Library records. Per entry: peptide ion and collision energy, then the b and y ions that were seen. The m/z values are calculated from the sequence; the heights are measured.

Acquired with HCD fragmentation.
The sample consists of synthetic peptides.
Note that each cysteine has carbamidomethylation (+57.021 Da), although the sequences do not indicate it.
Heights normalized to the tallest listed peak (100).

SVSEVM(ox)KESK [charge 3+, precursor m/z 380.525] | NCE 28
147.113 : 48 = y1
187.108 : 22 = b2
234.145 : 29 = y2
363.187 : 5 = y3
369.197 : 16 = y6^2
433.718 : 6 = y7^2
477.234 : 100 = y8^2
491.282 : 17 = y4
526.768 : 5 = y9^2
638.318 : 26 = y5
737.386 : 38 = y6

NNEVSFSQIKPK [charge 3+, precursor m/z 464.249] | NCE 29
147.113 : 6 = y1
229.093 : 25 = b2
244.166 : 42 = y2
307.205 : 3 = y5^2
350.721 : 15 = y6^2
358.136 : 15 = b3
372.261 : 19 = y3
424.255 : 23 = y7^2
457.204 : 2 = b4
467.771 : 100 = y8^2
485.345 : 21 = y4
517.306 : 46 = y9^2
544.236 : 3 = b5
581.827 : 20 = y10^2
613.403 : 12 = y5
622.817 : 1 = b11^2
638.848 : 11 = y11^2
700.435 : 48 = y6
847.504 : 12 = y7
934.536 : 24 = y8
1033.604 : 2 = y9

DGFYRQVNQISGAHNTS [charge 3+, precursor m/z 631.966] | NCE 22
106.050 : 4 = y1
173.056 : 2 = b2
207.098 : 2 = y2
320.124 : 8 = b3
337.149 : 7 = y7^2
384.177 : 3 = b6^2
393.691 : 4 = y8^2
433.711 : 5 = b7^2
457.720 : 3 = y9^2
458.199 : 3 = y4
483.187 : 1 = b4
490.733 : 15 = b8^2
514.741 : 5 = y10^2
529.237 : 3 = y5
554.762 : 79 = b9^2
586.258 : 19 = y6
611.304 : 21 = b10^2
628.305 : 1 = y12^2
639.289 : 2 = b5
654.820 : 9 = b11^2
673.290 : 100 = y7
706.355 : 8 = y13^2
767.347 : 6 = b6
786.374 : 23 = y8
787.379 : 7 = b14^2
787.887 : 14 = y14^2
844.400 : 2 = b15^2
861.421 : 3 = y15^2
866.416 : 13 = b7
894.924 : 4 = b16^2
914.433 : 5 = y9
980.458 : 7 = b8
1028.476 : 4 = y10
1108.517 : 14 = b9
1221.601 : 1 = b10

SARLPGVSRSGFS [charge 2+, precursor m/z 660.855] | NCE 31
106.050 : 6 = y1
159.076 : 14 = b2
253.118 : 9 = y2
315.178 : 53 = b3
428.262 : 24 = b4
447.227 : 17 = y9^2
462.772 : 24 = b9^2
503.769 : 4 = y10^2
506.288 : 6 = b10^2
581.820 : 10 = y11^2
582.336 : 8 = b6
608.333 : 37 = b12^2
617.339 : 86 = y12^2
640.305 : 9 = y6
681.404 : 18 = b7
768.436 : 4 = b8
796.395 : 7 = y8
893.448 : 100 = y9
1006.532 : 37 = y10

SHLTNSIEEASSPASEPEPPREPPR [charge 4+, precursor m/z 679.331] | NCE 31
175.119 : 6 = y1
225.098 : 6 = b2
320.656 : 2 = b6^2
338.182 : 4 = b3
369.224 : 13 = y3
424.741 : 9 = y7^2
441.719 : 7 = b8^2
486.916 : 19 = y13^3
506.241 : 8 = b9^2
515.927 : 3 = y14^3
537.788 : 20 = y9^2
541.759 : 3 = b10^2
553.273 : 4 = b5
602.309 : 9 = y10^2
640.305 : 17 = b6
645.826 : 24 = y11^2
681.344 : 15 = y12^2
729.870 : 100 = y13^2
753.389 : 11 = b7
773.386 : 24 = y14^2
816.902 : 30 = y15^2
848.474 : 3 = y7
852.421 : 9 = y16^2
882.432 : 16 = b8
916.942 : 6 = y17^2
981.464 : 5 = y18^2
982.448 : 5 = b19^2
1011.474 : 9 = b9
1082.511 : 7 = b10

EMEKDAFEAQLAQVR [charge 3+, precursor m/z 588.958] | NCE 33
175.119 : 14 = y1
237.145 : 1 = y4^2
261.090 : 3 = b2
274.187 : 10 = y2
293.687 : 2 = y5^2
390.133 : 1 = b3
402.246 : 23 = y3
473.283 : 100 = y4
490.705 : 3 = b8^2
518.228 : 2 = b4
526.224 : 2 = b9^2
586.367 : 89 = y5
590.253 : 1 = b10^2
633.255 : 3 = b5
688.370 : 1 = y12^2
704.292 : 6 = b6
714.426 : 42 = y6
752.891 : 1 = y13^2
785.463 : 24 = y7
851.360 : 7 = b7
914.505 : 5 = y8
980.403 : 8 = b8
1051.440 : 4 = b9
1061.574 : 1 = y9
1179.499 : 4 = b10

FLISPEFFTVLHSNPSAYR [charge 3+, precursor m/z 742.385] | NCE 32
175.119 : 10 = y1
261.160 : 100 = b2
338.182 : 3 = y2
374.244 : 9 = b3
409.219 : 5 = y3
466.223 : 6 = y8^2
496.251 : 2 = y4
522.765 : 3 = y9^2
593.304 : 21 = y5
622.823 : 8 = y11^2
687.371 : 4 = b6
696.357 : 13 = y12^2
707.347 : 15 = y6
769.891 : 29 = y13^2
794.379 : 44 = y7
834.412 : 13 = y14^2
834.440 : 13 = b7
882.939 : 79 = y15^2
926.455 : 53 = y16^2
931.438 : 66 = y8
982.997 : 24 = y17^2
1039.539 : 3 = y18^2
1044.522 : 51 = y9
1143.591 : 19 = y10
1244.638 : 23 = y11
1391.707 : 15 = y12
1538.775 : 6 = y13

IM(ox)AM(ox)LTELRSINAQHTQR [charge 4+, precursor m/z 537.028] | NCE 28
175.119 : 5 = y1
261.127 : 25 = b2
271.146 : 9 = y4^2
332.164 : 9 = b3
404.218 : 10 = y10^3
404.225 : 10 = y3
427.715 : 3 = y7^2
441.913 : 15 = y11^3
479.199 : 2 = b4
484.927 : 2 = y12^3
518.610 : 10 = y13^3
527.773 : 8 = y9^2
541.284 : 19 = y4
556.304 : 12 = y14^3
592.283 : 3 = b5
605.316 : 18 = y15^3
605.824 : 3 = y10^2
628.995 : 100 = y16^3
657.664 : 6 = b17^3
662.366 : 6 = y11^2
669.343 : 4 = y5
678.007 : 49 = y17^3
703.363 : 2 = b12^2
726.887 : 10 = y12^2
738.881 : 2 = b13^2
740.380 : 4 = y6
777.411 : 29 = y13^2
833.953 : 34 = y14^2
854.423 : 4 = y7
907.471 : 4 = y15^2

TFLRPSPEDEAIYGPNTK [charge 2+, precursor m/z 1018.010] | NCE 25
248.160 : 11 = y2
249.123 : 8 = b2
362.203 : 7 = y3
362.207 : 7 = b3
459.256 : 48 = y4
516.278 : 100 = y5
518.309 : 35 = b4
679.341 : 92 = y6
702.393 : 7 = b6
792.425 : 14 = y7
799.446 : 7 = b7
863.462 : 14 = y8
893.952 : 11 = y16^2
928.489 : 14 = b8
944.957 : 24 = b17^2
992.505 : 70 = y9
1043.516 : 70 = b9
1107.532 : 13 = y10
1172.558 : 21 = b10
1243.595 : 23 = b11
1333.627 : 10 = y12
1356.679 : 82 = b12
1517.712 : 23 = y14
1519.743 : 73 = b13
1576.764 : 44 = b14
1787.860 : 6 = b16